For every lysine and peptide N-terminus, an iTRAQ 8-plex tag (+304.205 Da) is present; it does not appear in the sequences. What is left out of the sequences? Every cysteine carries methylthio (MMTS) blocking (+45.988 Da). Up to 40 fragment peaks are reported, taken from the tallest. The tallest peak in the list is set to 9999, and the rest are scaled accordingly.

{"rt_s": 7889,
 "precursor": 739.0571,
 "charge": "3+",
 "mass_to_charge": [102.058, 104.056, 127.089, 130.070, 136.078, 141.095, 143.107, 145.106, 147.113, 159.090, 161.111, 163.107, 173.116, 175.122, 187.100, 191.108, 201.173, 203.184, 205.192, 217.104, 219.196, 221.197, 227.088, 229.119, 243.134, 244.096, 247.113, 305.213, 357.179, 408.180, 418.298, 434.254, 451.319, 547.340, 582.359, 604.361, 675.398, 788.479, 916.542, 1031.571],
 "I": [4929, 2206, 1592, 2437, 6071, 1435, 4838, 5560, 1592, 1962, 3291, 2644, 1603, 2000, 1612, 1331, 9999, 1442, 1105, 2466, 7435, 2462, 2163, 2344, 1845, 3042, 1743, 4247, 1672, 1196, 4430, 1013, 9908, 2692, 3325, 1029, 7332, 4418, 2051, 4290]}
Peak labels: 451.319 -> y1 | 582.359 -> y2 | 418.298 -> b1 | 547.340 -> b2 | 675.398 -> b3 | 788.479 -> b4 | 916.542 -> b5 | 1031.571 -> b6 | 357.179 -> int IQD | 305.213 -> cleaved tag
Proposed sequence: IEQIQDLENDMMK (prob. 99%)
Theoretical neutral mass: 2214.1486 Da
Mass error: +0.4 ppm
Matched intensity: 34%
Cleavages seen: 8 of 12
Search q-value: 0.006
Order taken from the database: L7-M11

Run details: The study covers Lupinus albus and Lupinus mutabilis. The sample: material: embryonic axes; time: 96 h in vitro culture; medium: Heller medium. The protease used was trypsin. For these measurements the instrument was Q Exactive.